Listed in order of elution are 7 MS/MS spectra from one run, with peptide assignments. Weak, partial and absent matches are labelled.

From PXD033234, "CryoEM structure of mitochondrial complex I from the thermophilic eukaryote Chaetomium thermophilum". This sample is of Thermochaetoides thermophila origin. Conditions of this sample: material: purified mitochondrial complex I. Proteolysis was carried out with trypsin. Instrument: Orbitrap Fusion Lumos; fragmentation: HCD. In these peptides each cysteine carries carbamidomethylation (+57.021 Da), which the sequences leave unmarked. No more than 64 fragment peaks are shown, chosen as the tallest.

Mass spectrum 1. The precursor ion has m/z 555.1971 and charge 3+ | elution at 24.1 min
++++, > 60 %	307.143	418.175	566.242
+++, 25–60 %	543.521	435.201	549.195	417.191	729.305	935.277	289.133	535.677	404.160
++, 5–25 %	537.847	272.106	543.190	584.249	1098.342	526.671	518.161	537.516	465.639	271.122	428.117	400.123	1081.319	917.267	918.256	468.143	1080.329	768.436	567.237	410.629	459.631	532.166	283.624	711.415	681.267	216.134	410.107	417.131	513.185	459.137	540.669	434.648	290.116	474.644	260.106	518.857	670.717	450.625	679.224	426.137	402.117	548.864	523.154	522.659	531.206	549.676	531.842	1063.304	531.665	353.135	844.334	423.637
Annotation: y2 at 307.14; y3-NH3 at 418.18; y4 at 566.24; y3 at 435.20; y3-H2O at 417.19; y5 at 729.31; b7 at 935.28; b2 at 289.13; b3 at 404.16; b2-NH3 at 272.11; b8 at 1098.34; b2-H2O at 271.12; b8-NH3 at 1081.32; b7-H2O at 917.27; b7-NH3 at 918.26; b7^2 at 468.14; b8-H2O at 1080.33; b6^2 at 410.63; b7-NH3^2 at 459.63; y4^2 at 283.62; b5 at 681.27; b7-H2O^2 at 459.14; b8-H2O^2 at 540.67; y2-NH3 at 290.12; int(MQ) at 260.11; b10^2 at 679.22; b6-NH3^2 at 402.12; b8^2 at 549.68; y6 at 844.33
Candidate: CKDYNDDYMQCK, carrying an aluminium ion in place of three protons (+23.958 Da) at an undetermined site, fairly confident, 90%

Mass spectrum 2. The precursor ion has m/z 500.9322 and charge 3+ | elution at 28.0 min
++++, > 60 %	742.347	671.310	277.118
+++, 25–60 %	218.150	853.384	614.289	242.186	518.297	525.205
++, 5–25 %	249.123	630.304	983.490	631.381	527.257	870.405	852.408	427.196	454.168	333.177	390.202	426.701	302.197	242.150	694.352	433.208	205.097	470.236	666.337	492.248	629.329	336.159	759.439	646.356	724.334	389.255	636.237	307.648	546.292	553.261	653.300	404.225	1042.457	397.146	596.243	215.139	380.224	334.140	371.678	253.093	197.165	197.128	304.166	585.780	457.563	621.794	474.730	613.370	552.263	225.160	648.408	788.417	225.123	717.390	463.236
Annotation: y8 at 742.35; y7 at 671.31; int(FE) at 277.12; y2 at 218.15; y9-NH3 at 853.38; y6 at 614.29; b2 at 242.19; b4 at 518.30; int(FE-CO) at 249.12; y12^2 at 630.30; y10 at 983.49; b5 at 631.38; y5 at 527.26; y9 at 870.41; y9-NH3^2 at 427.20; y3 at 333.18; int(FEI) at 390.20; y9-H2O^2 at 426.70; int(IQ) at 242.15; y13^2 at 694.35; y4 at 470.24; y10^2 at 492.25; y7^2 at 336.16; b6 at 759.44; y8-H2O at 724.33; b3 at 389.26; y6^2 at 307.65; y7-H2O at 653.30; int(SGHD) at 397.15; b6^2 at 380.22; y8^2 at 371.68; int(HD) at 253.09; y12-NH3^2 at 621.79; b5-H2O at 613.37; b2-NH3 at 225.16; y13^3 at 463.24
Candidate: LKFEIQAGSGHDAK, confident, 99%
Mods: none
Share of listed intensity explained: 74%
Cleavages seen: 12 of 13
Cleavage: one end was not made by the enzyme
Stretches of unproven order: A13-K14

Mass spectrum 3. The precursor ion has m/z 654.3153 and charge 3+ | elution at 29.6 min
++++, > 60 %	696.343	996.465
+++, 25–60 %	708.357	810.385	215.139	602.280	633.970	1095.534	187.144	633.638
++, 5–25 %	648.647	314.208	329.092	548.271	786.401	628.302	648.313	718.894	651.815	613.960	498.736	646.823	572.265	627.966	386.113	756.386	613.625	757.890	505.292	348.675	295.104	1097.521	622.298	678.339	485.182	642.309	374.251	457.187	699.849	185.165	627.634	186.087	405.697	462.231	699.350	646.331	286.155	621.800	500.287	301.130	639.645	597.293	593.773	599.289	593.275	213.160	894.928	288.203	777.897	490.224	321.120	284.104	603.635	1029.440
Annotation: y11^2 at 708.36; y9^2 at 602.28; parent-NH3^3 at 648.65; int(TVI) at 314.21; b3-NH3 at 329.09; parent-H2O^3 at 648.31; y10^2 at 651.82; y12^2 at 757.89; y4 at 505.29; y3 at 374.25; y11-NH3^2 at 699.85; b2 at 186.09; y11-H2O^2 at 699.35; y9-NH3^2 at 593.77; y9-H2O^2 at 593.28
Candidate: QGCTVIVPYREEMAKR with an aluminium ion in place of three protons (+23.958 Da); the site is not settled, tentative, 40%

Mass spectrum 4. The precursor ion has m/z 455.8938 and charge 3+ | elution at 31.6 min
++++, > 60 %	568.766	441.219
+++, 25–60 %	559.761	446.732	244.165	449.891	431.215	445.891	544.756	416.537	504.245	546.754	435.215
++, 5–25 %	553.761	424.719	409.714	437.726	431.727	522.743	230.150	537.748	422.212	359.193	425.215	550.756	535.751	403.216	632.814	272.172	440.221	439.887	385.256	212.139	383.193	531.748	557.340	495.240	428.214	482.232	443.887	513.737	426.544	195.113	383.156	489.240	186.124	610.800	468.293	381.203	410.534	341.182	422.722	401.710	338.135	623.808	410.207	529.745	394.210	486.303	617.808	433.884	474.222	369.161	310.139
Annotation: none
Candidate: not identified

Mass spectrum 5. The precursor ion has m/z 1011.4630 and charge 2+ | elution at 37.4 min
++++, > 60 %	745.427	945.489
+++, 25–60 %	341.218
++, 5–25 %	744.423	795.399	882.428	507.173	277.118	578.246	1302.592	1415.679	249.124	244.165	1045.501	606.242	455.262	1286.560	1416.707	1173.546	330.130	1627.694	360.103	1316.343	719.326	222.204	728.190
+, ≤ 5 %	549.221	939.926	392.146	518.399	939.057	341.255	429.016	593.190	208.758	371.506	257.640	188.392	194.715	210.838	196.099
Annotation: y3 at 341.22; y7 at 795.40; y8 at 882.43; b4 at 507.17; b2 at 277.12; a5 at 578.25; y11 at 1302.59; y12 at 1415.68; a2 at 249.12; y2 at 244.17; y9 at 1045.50; b5 at 606.24; y4 at 455.26; y10 at 1173.55; int(DDV) at 330.13; int(EDD) at 360.10; b6 at 719.33; b3 at 392.15
Candidate: FEDDVIEQYSPENNPPK as its M+1 isotope, confident, 99%
Mods: none
Share of listed intensity explained: 39%
Cleavages seen: 12 of 16
Stretches of unproven order: F1-E2, P11-N13, P16-K17

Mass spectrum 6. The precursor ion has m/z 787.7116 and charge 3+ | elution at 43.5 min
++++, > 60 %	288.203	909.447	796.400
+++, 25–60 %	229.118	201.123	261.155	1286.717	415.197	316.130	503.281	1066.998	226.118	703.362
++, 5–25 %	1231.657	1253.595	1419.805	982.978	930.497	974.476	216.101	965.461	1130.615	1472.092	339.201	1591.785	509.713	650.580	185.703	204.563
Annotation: y16^2 at 909.45; y14^2 at 796.40; b2 at 229.12; a2 at 201.12; y2 at 261.16; b3 at 415.20; int(EW) at 316.13; y4 at 503.28; int(PQ) at 226.12; y6 at 703.36; y11 at 1253.60; y8 at 930.50; y17-NH3^2 at 965.46; int(PQL) at 339.20; y14 at 1591.79
Candidate: VEWEPEPQLTAEQVAELENK and a sodium ion in place of a proton (+21.982 Da), position not fixed by the fragments, tentative, 40%

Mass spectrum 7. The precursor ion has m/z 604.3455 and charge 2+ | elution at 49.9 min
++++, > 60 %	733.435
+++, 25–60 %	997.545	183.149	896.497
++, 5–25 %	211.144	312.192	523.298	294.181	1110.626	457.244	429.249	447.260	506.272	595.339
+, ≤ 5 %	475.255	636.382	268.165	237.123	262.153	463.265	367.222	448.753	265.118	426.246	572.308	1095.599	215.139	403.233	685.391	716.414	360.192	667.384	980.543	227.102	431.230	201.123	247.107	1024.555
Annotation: y7 at 733.44; y9 at 997.55; a2 at 183.15; y8 at 896.50; b2 at 211.14; b3 at 312.19; y5 at 523.30; b3-H2O at 294.18; y10 at 1110.63; b4-H2O at 457.24; a4 at 447.26; y5-NH3 at 506.27; parent-H2O^2 at 595.34; b4 at 475.26; y6 at 636.38; int(TY-CO) at 237.12; y5^2 at 262.15; y7^2 at 367.22; y8^2 at 448.75; int(TY) at 265.12; y4 at 426.25; b5 at 572.31; int(LT) at 215.14; b6 at 685.39; y7-NH3 at 716.41; b6-H2O at 667.38; int(TY-H2O) at 247.11
Candidate: PLTYPIPPGPR, confident, 99%
Mods: none
Share of listed intensity explained: 94%
Cleavages seen: 7 of 10
Cleavage: one end was not made by the enzyme
Stretches of unproven order: P8-R11